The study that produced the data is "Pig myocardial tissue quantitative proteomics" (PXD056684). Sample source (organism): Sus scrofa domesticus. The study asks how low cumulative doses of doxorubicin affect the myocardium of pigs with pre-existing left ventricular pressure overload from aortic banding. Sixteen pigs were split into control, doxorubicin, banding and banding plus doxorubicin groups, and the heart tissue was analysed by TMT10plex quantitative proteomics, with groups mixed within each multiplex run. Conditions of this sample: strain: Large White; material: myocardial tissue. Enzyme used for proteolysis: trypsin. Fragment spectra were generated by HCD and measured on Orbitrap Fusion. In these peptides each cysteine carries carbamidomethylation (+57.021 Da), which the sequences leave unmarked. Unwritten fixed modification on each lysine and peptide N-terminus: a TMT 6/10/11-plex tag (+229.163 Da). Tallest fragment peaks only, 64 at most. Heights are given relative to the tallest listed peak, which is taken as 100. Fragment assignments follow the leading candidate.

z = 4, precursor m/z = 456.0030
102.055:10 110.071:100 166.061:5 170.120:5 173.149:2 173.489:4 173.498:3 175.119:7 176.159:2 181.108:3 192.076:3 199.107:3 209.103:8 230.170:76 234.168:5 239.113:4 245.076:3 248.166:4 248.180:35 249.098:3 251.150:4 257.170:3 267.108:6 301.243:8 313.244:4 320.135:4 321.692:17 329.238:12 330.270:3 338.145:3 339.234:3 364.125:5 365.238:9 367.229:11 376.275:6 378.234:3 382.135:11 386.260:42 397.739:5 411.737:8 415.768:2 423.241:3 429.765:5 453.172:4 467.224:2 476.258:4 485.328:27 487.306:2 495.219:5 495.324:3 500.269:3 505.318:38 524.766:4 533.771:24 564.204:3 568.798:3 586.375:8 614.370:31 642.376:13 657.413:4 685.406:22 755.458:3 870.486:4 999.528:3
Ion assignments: 110.071: Imm-H; 230.170: whole tag; 386.260: b2; 505.318: y2; 614.370: b4; 485.328: b3; 533.771: b8++; 685.406: b5; 321.692: y3++; 642.376: y3; 329.238: b1; 382.135: int. HED; 102.055: Imm-E; 586.375: a4; 411.737: b6++; 209.103: int. AH; 301.243: a1; 267.108: int. HE; 495.219: int. HEDI; 364.125: int. HED-H2O; 476.258: b7++; 453.172: int. AHED; 251.150: int. IH; 870.486: y5; 320.135: int. EAH-H2O; 239.113: int. HE-CO; 524.766: b8-H2O++; 657.413: a5; 568.798: y7++; 755.458: y4; 378.234: y4++; 245.076: int. ED; 999.528: y6; 181.108: int. AH-CO; 338.145: int. EAH; 249.098: int. HE-H2O; 495.324: int. HK; 500.269: y6++; 487.306: y2-H2O
Putative peptide: VGVEAHEDIHKE, confident
Modifications: only the fixed ones; Elemental formula: C74[13C]8H131N19[15N]2O25; Calculated mass: 1819.9834 Da; Mass error: -0.3 ppm; Explained intensity: 80%; Protein's organism: Sus scrofa; Precursor neutral mass: 1819.983 Da